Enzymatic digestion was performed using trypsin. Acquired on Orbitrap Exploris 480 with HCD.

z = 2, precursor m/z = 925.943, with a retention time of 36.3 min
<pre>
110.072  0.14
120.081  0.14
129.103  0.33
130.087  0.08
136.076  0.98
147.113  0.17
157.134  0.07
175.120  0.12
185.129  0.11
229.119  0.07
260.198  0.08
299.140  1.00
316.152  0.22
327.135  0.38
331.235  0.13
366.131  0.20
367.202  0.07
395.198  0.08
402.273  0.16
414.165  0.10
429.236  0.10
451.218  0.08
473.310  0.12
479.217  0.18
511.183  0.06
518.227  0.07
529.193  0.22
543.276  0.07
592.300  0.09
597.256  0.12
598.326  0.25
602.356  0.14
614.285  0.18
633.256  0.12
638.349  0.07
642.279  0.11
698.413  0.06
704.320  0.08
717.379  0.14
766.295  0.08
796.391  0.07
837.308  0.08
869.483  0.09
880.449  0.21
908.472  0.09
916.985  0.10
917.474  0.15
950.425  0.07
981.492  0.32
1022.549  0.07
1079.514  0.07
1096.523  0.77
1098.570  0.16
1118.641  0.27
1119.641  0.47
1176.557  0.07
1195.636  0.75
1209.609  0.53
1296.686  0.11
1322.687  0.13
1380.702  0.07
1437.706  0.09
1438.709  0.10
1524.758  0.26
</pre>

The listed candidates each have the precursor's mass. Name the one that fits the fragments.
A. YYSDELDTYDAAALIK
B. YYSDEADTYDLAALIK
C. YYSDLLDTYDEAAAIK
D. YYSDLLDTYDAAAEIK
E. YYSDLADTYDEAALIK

C; YYSDLLDTYDEAAAIK. Number of matched b and y ions: 8 for A, 8 for B, 18 for C, 15 for D and 10 for E.

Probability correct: 99%
Ions assigned:
- 129.10: y1-H2O
- 130.09: y1-NH3
- 136.08: imm Y
- 147.11: y1
- 157.13: int AI-CO
- 185.13: int AI
- 229.12: int DL
- 260.20: y2
- 299.14: a2
- 316.15: int SDL
- 327.14: b2
- 331.24: y3
- 366.13: int YSD
- 402.27: y4
- 414.17: b3
- 429.24: int SDLL
- 473.31: y5
- 479.22: int YSDL
- 511.18: b4-H2O
- 529.19: b4
- 602.36: y6
- 614.29: a5
- 642.28: b5
- 717.38: y7
- 880.45: y8
- 981.49: y9
- 1096.52: y10
- 1209.61: y11
- 1322.69: y12
- 1437.71: y13
- 1438.71: y13 isotope
- 1524.76: y14